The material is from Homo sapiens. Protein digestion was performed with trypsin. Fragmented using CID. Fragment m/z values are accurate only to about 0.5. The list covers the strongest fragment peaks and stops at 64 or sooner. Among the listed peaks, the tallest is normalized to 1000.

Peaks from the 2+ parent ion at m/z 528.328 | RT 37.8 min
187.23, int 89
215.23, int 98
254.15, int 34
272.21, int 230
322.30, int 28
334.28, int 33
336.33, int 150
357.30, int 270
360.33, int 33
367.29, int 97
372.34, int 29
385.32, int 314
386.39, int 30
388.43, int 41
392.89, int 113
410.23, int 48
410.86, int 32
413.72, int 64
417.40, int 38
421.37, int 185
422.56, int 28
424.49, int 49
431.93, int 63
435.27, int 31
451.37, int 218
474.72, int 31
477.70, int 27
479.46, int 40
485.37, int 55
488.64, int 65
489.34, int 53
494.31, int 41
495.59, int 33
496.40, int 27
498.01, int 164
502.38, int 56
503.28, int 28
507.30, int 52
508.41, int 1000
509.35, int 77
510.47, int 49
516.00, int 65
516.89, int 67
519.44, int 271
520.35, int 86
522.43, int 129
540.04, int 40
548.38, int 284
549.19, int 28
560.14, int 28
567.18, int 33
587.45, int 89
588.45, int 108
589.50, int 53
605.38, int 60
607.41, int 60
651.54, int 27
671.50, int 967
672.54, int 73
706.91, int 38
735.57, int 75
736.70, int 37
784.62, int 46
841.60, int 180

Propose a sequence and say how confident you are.
* TLGLYGK[+304.2071]: 95%

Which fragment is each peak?
187.23 -> a2; 215.23 -> b2; 254.15 -> b3-H2O; 272.21 -> b3; 357.30 -> a4; 367.29 -> b4-H2O; 385.32 -> b4; 386.39 -> b4 M+1; 392.89 -> y4^2; 421.37 -> y5^2; 451.37 -> y1; 508.41 -> y2; 509.35 -> y2 M+1; 519.44 -> prec-H2O^2; 548.38 -> b5; 549.19 -> b5 M+1; 587.45 -> b6-H2O; 605.38 -> b6; 671.50 -> y3; 672.54 -> y3 M+1; 784.62 -> y4; 841.60 -> y5